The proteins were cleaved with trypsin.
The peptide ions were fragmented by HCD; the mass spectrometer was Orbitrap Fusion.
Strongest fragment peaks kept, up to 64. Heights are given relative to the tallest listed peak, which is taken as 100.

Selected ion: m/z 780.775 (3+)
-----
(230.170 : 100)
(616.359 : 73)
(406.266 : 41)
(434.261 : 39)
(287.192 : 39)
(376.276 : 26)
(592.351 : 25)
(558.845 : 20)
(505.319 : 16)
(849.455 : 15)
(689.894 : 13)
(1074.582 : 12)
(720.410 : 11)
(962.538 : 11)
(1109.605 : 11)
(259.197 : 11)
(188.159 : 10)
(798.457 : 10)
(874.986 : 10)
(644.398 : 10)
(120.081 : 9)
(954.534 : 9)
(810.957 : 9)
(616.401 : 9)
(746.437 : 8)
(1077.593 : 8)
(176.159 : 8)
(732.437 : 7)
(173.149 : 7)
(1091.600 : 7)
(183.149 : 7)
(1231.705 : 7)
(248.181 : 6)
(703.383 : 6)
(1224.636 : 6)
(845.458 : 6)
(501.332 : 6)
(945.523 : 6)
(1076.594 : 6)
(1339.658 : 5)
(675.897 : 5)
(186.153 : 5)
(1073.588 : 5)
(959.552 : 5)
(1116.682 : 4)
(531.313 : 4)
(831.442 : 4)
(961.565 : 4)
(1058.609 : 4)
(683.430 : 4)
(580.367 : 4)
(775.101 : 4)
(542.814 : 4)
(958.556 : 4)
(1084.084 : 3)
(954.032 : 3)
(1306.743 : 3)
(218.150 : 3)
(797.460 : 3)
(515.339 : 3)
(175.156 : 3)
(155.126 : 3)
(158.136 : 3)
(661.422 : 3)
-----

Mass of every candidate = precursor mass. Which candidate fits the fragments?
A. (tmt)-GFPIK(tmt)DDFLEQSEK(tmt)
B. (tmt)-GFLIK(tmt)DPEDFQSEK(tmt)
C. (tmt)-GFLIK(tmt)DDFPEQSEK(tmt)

Result: A, (tmt)-GFPIK(tmt)DDFLEQSEK(tmt). Matched b and y ions by option: 23 for A, 9 for B and 11 for C.

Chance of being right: 0.99
Fragment matches: y1 (376.276); y2 (505.319); y3 (592.351); y4 (720.410); y5 (849.455); y6 (962.538); y7 (1109.605); y8 (1224.636); y9 (1339.658); y12++ (954.032); b1 (287.192); b2 (434.261); b3 (531.313); b4 (644.398); b5++ (501.332); b6 (1116.682); b6++ (558.845); b7 (1231.705); b7++ (616.359); b8++ (689.894); b9++ (746.437); b10++ (810.957); b11++ (874.986); y4-NH3 (703.383); y5-H2O (831.442); y7-H2O (1091.600); a1 (259.197); a2 (406.266); a4 (616.401); prec-NH3+++ (775.101); int. PIK(tmt)D (683.430); int. PIK(tmt)DD (798.457); int. PIK(tmt)DDF (945.523); Imm-F (120.081); cleaved tag (230.170)